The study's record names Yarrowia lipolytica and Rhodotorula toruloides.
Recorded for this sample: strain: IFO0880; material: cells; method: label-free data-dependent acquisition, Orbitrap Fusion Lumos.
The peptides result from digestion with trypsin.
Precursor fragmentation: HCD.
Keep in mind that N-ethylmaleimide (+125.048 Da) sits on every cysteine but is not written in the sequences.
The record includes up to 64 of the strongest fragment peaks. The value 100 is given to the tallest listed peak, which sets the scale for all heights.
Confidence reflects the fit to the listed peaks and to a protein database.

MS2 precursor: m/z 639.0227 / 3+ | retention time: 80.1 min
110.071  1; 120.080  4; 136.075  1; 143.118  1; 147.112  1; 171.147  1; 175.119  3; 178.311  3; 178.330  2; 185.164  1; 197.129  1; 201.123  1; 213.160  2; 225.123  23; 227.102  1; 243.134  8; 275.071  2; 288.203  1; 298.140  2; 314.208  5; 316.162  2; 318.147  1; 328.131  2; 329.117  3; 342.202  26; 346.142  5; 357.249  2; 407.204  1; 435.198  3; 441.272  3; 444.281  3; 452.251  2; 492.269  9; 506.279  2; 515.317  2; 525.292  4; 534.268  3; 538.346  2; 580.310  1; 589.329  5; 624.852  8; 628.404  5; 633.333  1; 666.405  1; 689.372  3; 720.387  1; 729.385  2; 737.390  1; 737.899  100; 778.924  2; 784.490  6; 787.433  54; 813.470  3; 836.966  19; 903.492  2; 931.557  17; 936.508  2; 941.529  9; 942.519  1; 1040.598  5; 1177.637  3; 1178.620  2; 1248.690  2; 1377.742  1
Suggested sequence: [+42.0106]-SLVVPEAHVQFQHILR 99%
Elemental formula: C88H139N25O23 | Source protein: 40S ribosomal protein s18 (FGENESH: predicted gene_2.380, A0A061AEQ7) | Species: Rhodotorula toruloides | Neutral mass: 1914.046 Da | Order taken from the database: S1-L2, P5-E6, H13-I14
Ions assigned: imm(H) = 110.071, imm(F) = 120.080, y1 = 175.119, internal LV-CO = 185.164, internal VP = 197.129, internal LV = 213.160, b2-H2O = 225.123, internal PE = 227.102, b2 = 243.134, y2 = 288.203, internal PEA = 298.140, a3 = 314.208, b3 = 342.202, internal PEAH = 435.198, b4 = 441.272, y13³⁺ = 525.292, internal PEAHV = 534.268, y4 = 538.346, y9²⁺ = 589.329, y10²⁺ = 624.852, y5 = 666.405, b7-H2O = 720.387, y12-NH3²⁺ = 729.385, y12²⁺ = 737.899, y13-NH3²⁺ = 778.924, y13²⁺ = 787.433, y6 = 813.470, y14²⁺ = 836.966, y7 = 941.529, y8 = 1040.598, y10 = 1248.690